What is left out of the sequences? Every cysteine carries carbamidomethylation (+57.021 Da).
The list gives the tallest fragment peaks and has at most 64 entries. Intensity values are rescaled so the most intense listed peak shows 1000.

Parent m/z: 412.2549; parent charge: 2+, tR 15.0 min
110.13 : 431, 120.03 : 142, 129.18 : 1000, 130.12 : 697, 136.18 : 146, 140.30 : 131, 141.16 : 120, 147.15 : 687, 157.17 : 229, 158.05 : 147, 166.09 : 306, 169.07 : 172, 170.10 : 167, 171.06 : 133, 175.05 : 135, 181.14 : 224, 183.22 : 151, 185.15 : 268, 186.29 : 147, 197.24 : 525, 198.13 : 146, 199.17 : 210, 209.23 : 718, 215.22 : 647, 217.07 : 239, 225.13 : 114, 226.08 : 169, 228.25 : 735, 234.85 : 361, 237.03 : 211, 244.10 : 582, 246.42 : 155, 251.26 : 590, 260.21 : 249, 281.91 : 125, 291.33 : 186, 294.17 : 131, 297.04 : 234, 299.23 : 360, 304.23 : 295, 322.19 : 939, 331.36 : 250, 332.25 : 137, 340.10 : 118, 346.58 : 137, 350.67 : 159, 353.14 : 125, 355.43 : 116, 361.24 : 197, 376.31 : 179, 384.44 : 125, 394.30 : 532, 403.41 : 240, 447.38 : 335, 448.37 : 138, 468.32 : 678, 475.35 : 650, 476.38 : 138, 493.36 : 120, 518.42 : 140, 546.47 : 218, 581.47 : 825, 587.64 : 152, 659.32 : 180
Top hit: EIIHAIK
Match confidence: very high
Not ruled out: none found
Elemental formula: C38H66N10O10 | Monoisotopic mass: 822.4963 Da | Precursor error: -1.3 ppm | Intensity explained: 34% | Cleavages seen: 5 of 6 | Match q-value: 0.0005 | From protein: Cysteine desulfurase IscS (iscS, P57657) | Residues whose order the peaks leave open: E1-I2
Peaks accounted for: 110.13 (Imm-H) | 129.18 (y1-H2O) | 147.15 (y1) | 215.22 (a2) | 225.13 (b2-H2O) | 234.85 (y4++) | 260.21 (y2) | 291.33 (y5++) | 331.36 (y3) | 403.41 (prec-H2O++) | 468.32 (y4) | 475.35 (b4-H2O) | 476.38 (b4-H2O 13C) | 493.36 (b4) | 581.47 (y5)

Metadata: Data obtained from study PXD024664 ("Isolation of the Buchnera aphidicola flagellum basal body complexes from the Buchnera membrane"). Material from Buchnera aphidicola str. APS (Acyrthosiphon pisum) was analysed. Sample conditions: strain: APS (symbiont of Acyrthosiphon pisum); material: Buchnera cells isolated from pea aphids; host: Acyrthosiphon pisum line LSR1, 4th instar. The protease used was trypsin. The instrument was Orbitrap Fusion. MS2 resolution: low (0.5 m/z tolerance).